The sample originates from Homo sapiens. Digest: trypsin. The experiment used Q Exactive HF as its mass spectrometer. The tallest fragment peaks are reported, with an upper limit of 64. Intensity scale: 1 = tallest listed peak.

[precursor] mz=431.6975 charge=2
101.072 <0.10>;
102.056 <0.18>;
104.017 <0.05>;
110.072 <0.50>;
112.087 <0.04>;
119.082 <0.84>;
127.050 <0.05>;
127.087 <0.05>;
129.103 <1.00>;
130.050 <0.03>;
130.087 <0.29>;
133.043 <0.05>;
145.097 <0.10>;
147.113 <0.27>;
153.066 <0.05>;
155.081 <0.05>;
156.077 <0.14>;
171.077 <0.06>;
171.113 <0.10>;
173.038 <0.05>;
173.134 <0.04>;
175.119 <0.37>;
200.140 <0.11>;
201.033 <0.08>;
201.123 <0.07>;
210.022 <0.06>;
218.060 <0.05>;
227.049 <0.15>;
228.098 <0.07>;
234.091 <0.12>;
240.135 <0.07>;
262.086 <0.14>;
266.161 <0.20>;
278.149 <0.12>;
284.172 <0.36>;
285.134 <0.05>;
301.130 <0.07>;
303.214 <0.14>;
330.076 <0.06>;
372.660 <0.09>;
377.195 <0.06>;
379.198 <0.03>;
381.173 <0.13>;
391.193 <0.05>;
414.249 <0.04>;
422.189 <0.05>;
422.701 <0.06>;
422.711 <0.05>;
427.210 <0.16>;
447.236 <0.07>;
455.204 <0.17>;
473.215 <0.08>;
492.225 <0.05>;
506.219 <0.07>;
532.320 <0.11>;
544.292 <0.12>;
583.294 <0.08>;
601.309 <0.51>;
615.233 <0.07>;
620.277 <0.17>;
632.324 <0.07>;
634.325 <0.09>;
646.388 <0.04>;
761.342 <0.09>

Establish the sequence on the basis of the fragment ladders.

The precursor sits at m/z 431.6975 with charge 2+, so the neutral mass is 861.380 Da.

Series: y; read from: C-terminus; start: water plus a proton (19.018):
y1 147.113: +128.095 = K
y2 284.172: +137.059 = H
y3 447.236: +163.064 = Y
y4 544.292: +97.056 = P
y5 601.309: +57.017 = G
y6 761.342: +160.033 = C(+57.02)
Subtracting the last y ion from MH+: 101.05 = T

We match the spectrum to TC(cam)GPYHK, calculated mass 861.380 Da.

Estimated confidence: 0.99
Peaks accounted for: imm H 110.072, y1-H2O 129.103, y1-NH3 130.087, imm C(cam) 133.043, y1 147.113, a2 234.091, b2 262.086, y2-H2O 266.161, y2 284.172, y6-NH3 2+ 372.660, y6 2+ 381.173, y3 447.236, internal-GPYH 455.204, y4 544.292, y5 601.309, y6 761.342